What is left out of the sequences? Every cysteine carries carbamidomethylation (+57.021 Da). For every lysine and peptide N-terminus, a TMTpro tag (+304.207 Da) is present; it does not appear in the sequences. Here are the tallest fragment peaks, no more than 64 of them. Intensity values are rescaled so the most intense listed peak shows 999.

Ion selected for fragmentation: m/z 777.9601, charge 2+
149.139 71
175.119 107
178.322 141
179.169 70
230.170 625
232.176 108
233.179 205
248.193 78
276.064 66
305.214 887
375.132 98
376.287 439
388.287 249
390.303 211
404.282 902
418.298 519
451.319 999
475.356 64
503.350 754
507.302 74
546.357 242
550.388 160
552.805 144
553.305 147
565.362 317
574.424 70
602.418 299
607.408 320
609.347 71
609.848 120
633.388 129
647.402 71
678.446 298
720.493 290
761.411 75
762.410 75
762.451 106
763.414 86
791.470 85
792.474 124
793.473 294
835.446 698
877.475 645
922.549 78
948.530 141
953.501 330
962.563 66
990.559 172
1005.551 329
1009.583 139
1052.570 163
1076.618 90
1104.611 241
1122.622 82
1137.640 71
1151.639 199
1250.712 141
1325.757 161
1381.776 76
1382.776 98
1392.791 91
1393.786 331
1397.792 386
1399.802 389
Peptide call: VVVCDINK (99%)
Chemical formula: C56[13C]14H121N13[15N]4O19S | Mass error: -2.6 ppm | Bond coverage: 7 of 7 | Source protein: 2-methoxy-6-polyprenyl-1,4-benzoquinol methylase, mitochondrial (COQ5, Q5HYK3) | Protein positions: 167-174 | Taxon: Homo sapiens | Precursor neutral mass: 1553.906 Da
Annotated peaks:
| m/z | ion |
|---|---|
| 451.319 | y1 |
| 565.362 | y2 |
| 678.446 | y3 |
| 793.473 | y4 |
| 953.501 | y5 |
| 1052.570 | y6 |
| 1151.639 | y7 |
| 404.282 | b1 |
| 503.350 | b2 |
| 602.418 | b3 |
| 762.451 | b4 |
| 877.475 | b5 |
| 990.559 | b6 |
| 1104.611 | b7 |
| 376.287 | a1 |
| 475.356 | a2 |
| 574.424 | a3 |
| 962.563 | a6 |
| 276.064 | internal-CD |
| 375.132 | internal-VCD |
| 305.214 | tag ion |

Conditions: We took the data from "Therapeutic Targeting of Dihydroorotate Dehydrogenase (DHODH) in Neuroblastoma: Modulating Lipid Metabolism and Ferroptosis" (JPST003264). Species sampled: Homo sapiens. Experimental condition: strain: SK-N-BE(2)C; material: cells; medium: DMEM with 10% fetal bovine serum; mixed conditions: Regorafenib vs DMSO vehicle, DHODH shRNA knockdown vs LacZ control; fraction: fraction 7. The peptides come from proteins digested with trypsin. The spectra come from Orbitrap Fusion Lumos, and fragmentation was by HCD.